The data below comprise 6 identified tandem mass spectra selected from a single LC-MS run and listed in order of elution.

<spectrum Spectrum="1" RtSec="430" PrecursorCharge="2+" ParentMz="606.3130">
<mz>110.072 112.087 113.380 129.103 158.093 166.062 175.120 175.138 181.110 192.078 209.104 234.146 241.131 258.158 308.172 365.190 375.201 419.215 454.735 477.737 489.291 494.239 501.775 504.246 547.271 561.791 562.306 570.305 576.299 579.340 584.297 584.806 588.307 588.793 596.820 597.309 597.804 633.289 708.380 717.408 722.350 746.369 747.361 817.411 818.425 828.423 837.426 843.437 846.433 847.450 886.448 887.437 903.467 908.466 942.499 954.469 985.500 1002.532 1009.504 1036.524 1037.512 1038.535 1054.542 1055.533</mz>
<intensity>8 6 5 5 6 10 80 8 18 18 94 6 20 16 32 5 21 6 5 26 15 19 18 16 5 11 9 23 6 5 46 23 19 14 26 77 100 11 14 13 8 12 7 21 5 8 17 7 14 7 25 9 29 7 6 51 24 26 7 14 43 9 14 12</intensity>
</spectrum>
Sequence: TRHAIEEAER
Assignment confidence: very high, 99%
Formula: C49H82N18O18
Precursor error: +4.9 ppm
Backbone bonds with an ion: 8 of 9
Assignments: 110.072 -> imm. H; 112.087 -> imm. R-NH3; 158.093 -> y1-NH3; 175.120 -> y1; 181.110 -> internal HA-CO; 209.104 -> internal HA; 241.131 -> b2-NH3; 258.158 -> b2; 375.201 -> y3; 419.215 -> b7++; 454.735 -> b8++; 477.737 -> y8++; 504.246 -> y4; 547.271 -> y9-NH3++; 562.306 -> b5-NH3; 579.340 -> b5; 597.309 -> prec-H2O++; 597.804 -> prec-NH3++; 633.289 -> y5; 708.380 -> b6; 746.369 -> y6; 817.411 -> y7; 837.426 -> b7; 908.466 -> b8; 954.469 -> y8; 1037.512 -> b9

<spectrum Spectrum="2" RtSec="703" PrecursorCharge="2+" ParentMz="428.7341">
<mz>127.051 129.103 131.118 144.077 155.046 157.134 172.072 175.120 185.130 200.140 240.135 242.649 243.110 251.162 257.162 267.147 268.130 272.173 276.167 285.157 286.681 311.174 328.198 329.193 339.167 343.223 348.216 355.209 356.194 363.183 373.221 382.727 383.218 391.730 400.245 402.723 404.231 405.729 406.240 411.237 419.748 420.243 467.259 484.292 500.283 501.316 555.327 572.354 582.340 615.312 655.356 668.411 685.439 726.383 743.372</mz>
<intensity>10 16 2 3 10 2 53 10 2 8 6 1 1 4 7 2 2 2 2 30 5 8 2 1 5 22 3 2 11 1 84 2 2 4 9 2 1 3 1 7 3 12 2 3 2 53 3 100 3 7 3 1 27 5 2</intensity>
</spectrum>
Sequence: LQDEVPR
Assignment confidence: high, 90%
Formula: C36H61N11O13
Precursor error: +10.0 ppm
Backbone bonds with an ion: 5 of 6
Assignments: 175.120 -> y1; 272.173 -> y2; 339.167 -> b3-H2O; 363.183 -> y6-H2O++; 500.283 -> y4; 615.312 -> y5; 743.372 -> y6

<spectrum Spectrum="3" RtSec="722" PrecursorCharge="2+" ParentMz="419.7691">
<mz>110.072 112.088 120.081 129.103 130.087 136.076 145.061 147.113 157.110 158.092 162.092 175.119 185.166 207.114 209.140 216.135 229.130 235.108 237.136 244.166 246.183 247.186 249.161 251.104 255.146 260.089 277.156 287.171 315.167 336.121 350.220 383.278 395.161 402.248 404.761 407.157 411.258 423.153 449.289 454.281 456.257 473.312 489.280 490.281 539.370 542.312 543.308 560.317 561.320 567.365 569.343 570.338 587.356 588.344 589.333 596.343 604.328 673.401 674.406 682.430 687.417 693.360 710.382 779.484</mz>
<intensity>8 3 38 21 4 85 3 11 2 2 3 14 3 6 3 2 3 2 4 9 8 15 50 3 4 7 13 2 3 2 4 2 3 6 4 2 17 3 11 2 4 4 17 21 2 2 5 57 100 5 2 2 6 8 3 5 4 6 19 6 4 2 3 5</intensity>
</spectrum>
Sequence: RLLPSPR
Assignment confidence: high, 90%
Formula: C37H67N13O9
Precursor error: +6.2 ppm
Backbone bonds with an ion: 5 of 6
Assignments: 112.088 -> imm. R-NH3; 157.110 -> y1-H2O; 158.092 -> y1-NH3; 175.119 -> y1; 255.146 -> y2-NH3; 383.278 -> b3; 411.258 -> prec-NH3++; 456.257 -> y4; 539.370 -> a5; 567.365 -> b5; 569.343 -> y5; 682.430 -> y6

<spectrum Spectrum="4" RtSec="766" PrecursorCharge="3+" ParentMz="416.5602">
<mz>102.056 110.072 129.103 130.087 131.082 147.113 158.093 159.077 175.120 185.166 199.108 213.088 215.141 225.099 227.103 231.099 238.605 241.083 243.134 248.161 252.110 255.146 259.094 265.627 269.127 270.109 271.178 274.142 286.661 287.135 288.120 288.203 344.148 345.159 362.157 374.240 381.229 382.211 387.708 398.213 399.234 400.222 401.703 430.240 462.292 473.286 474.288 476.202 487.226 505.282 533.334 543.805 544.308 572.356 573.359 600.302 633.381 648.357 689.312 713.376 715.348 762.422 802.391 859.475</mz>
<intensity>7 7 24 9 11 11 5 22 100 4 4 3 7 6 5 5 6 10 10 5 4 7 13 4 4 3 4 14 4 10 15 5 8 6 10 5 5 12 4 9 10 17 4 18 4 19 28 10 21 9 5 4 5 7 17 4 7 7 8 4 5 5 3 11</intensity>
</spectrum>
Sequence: SRQDLDATLTK
Assignment confidence: high, 90%
Formula: C51H90N16O20
Precursor error: +5.6 ppm
Backbone bonds with an ion: 6 of 10
Assignments: 129.103 -> y1-H2O; 130.087 -> y1-NH3; 147.113 -> y1; 248.161 -> y2; 381.229 -> y7++; 462.292 -> y4; 487.226 -> b4; 533.334 -> y5; 648.357 -> y6; 715.348 -> b6
Further peaks fit a co-eluting peptide: SHHNVGGLPEKMNLK (4+, m/z 415.97): 225.099 -> b2; 362.157 -> b3; 374.240 -> y3; 476.202 -> b4; 505.282 -> y4; 633.381 -> y5; 689.312 -> b7; 762.422 -> y6; 802.391 -> b8; 859.475 -> y7

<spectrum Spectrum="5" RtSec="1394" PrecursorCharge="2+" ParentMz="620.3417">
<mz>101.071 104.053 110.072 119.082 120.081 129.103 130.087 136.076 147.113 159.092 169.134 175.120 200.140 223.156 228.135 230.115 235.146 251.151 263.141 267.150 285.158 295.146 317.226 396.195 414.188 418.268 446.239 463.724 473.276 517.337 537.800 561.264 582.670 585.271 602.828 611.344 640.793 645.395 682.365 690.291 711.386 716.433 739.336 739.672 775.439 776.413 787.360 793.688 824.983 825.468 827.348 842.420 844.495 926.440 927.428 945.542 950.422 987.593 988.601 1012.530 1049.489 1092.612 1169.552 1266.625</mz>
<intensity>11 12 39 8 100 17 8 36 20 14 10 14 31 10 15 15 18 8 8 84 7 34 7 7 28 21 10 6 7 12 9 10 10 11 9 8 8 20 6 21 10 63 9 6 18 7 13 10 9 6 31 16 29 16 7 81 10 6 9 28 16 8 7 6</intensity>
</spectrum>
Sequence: FFTQAQVTAVK
Assignment confidence: very high, 99%
Formula: C58H90N14O16
Precursor error: +2.4 ppm
Backbone bonds with an ion: 8 of 10
Assignments: 101.071 -> imm. Q; 120.081 -> imm. F; 129.103 -> y1-H2O; 130.087 -> y1-NH3; 147.113 -> y1; 200.140 -> internal QV-CO; 228.135 -> internal QV; 230.115 -> internal TQ; 267.150 -> a2; 295.146 -> b2; 396.195 -> b3; 418.268 -> y4; 473.276 -> y9++; 517.337 -> y5; 537.800 -> y10-H2O++; 645.395 -> y6; 716.433 -> y7; 844.495 -> y8; 945.542 -> y9; 1092.612 -> y10
Further peaks fit a co-eluting peptide: VYVREETGDMQGWVHEDEAAR (4+, m/z 620.04): 175.120 -> y1; 263.141 -> b2; 446.239 -> y4; 561.264 -> y5; 926.440 -> y8; 1049.489 -> b9

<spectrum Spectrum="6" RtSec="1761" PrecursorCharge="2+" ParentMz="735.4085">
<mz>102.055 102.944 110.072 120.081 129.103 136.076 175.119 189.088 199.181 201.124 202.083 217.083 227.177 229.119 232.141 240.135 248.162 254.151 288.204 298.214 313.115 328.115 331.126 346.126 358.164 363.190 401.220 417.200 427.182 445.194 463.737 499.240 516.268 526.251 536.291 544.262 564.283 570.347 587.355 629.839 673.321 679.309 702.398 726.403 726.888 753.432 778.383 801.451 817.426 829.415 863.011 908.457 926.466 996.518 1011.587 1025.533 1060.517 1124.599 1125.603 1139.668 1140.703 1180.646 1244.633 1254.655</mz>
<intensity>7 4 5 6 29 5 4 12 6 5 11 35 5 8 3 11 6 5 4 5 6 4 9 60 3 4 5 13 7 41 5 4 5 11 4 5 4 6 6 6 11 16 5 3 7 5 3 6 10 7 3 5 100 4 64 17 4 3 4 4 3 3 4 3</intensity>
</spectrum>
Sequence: NSEKPIVDLIEGR
Assignment confidence: very high, 99%
Formula: C63H108N18O22
Precursor error: +9.4 ppm
Backbone bonds with an ion: 7 of 12
Assignments: 102.055 -> imm. E; 175.119 -> y1; 202.083 -> b2; 232.141 -> y2; 313.115 -> b3-H2O; 331.126 -> b3; 570.347 -> y10++; 587.355 -> y5; 726.403 -> prec-H2O++; 726.888 -> prec-NH3++; 801.451 -> y7; 1011.587 -> y9; 1139.668 -> y10
Further peaks fit a co-eluting peptide: SEEVVPGVFYDTK (2+, m/z 735.37): 217.083 -> b2; 248.162 -> y2; 346.126 -> b3; 363.190 -> y3; 445.194 -> b4; 526.251 -> y4; 544.262 -> b5; 673.321 -> y5; 829.415 -> y7; 926.466 -> y8; 1025.533 -> y9; 1124.599 -> y10

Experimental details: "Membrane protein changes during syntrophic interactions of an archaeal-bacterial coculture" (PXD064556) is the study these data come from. Organisms in this study: Nitratidesulfovibrio vulgaris str. Hildenborough and Methanococcus maripaludis S2. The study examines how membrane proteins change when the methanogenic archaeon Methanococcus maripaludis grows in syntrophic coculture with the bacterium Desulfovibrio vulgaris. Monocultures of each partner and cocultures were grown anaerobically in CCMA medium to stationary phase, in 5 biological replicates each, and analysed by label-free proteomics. The sample: material: whole cells; medium: CCMA medium, anaerobic, 37 °C; time: stationary phase. Digestion was done with trypsin. The instrument was Orbitrap Exploris 480, and the fragmentation method was HCD.